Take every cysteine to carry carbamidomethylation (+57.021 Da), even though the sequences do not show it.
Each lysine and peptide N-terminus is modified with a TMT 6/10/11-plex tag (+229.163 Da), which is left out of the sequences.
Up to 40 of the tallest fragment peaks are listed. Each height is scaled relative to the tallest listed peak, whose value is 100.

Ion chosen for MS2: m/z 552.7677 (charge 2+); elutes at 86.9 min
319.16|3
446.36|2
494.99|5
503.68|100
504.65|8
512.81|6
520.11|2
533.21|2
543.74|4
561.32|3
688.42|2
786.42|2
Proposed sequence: FS(ph)LEGSR 90%
Modified residues: phosphorylation on S2; Mass error: -0.6 ppm; Intensity explained: 83%; Observed mass: 1103.521 Da; Residues whose order the peaks leave open: F1-S2, L3-E4, G5-R7
Fragment assignments: y(3) (319.16), b(2)-H3PO4 (446.36), parent-H3PO4++ (503.68), parent-H2O++ (543.74), y(5) (561.32), b(4)-H3PO4 (688.42), b(4) (786.42)

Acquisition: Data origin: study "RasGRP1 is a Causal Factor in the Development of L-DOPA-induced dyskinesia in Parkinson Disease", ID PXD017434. Species sampled: Mus musculus. Sample conditions: material: striatum; treatment: L-DOPA; extract: phosphopeptide enrichment (Fe-NTA). Protein digestion was performed with trypsin. Instrument: Orbitrap Fusion, CID. Fragment tolerance: 0.5 m/z.